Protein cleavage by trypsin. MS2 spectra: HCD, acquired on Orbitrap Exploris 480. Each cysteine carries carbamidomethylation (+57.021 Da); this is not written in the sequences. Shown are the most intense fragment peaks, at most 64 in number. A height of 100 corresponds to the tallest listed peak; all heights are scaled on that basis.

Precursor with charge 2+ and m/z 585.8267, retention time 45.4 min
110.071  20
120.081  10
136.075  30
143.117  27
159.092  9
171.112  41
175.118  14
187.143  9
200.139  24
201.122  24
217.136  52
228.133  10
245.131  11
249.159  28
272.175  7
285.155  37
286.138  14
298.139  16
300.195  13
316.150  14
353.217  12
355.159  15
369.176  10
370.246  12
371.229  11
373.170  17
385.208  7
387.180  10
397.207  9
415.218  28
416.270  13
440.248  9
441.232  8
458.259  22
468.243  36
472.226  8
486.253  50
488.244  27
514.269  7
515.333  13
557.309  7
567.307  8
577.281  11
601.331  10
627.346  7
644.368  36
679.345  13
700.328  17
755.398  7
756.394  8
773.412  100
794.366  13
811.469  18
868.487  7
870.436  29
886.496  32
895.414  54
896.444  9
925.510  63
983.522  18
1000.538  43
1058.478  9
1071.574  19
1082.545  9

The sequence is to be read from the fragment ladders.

Given a precursor m/z of 585.8267 and a charge of 2+, the neutral mass equals 1169.639 Da.

The y-ion series, read from the C-terminus, with a start of 19.018 (water plus a proton):
y1 175.118: +156.100 = R
y? 515.333: +340.215 = residues left unassigned
y? 644.368: +129.035 = E
y? 773.412: +129.044 = E
y? 886.496: +113.084 = L/I
y? 1000.538: +114.042 = N
y? 1071.574: +71.036 = A
Mass difference, last y ion to MH+: 99.07 = V

b series, read from the N-terminus, beginning at a proton (1.007):
b2 171.112: +170.105 = a gap, perhaps A + V, or G + L/I
b3 285.155: +114.043 = N
b? 755.398: +470.243 = residues left unassigned
b? 868.487: +113.089 = L/I
Gap between the last b ion and the whole peptide (MH+, less water): 284.15 = a gap, perhaps Q + R

The complement of y 515.333 lies 99.08 from b 755.398: V
The complement of y 175.118 lies 128.05 from b 868.487: Q

The peptide that matches is VANIEEVLQR, with a calculated mass of 1169.640 Da. The steps do not tell L from I, so the letters chosen there are not shown by the ladders.

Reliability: firm, 99%
What each peak is: a2 (143.117), b2 (171.112), y1 (175.118), b3 (285.155), y4 (515.333), y5-NH3 (627.346), y5 (644.368), b7 (755.398), y6-NH3 (756.394), y6 (773.412), b8 (868.487), y7 (886.496), y8-NH3 (983.522), y8 (1000.538), y9 (1071.574)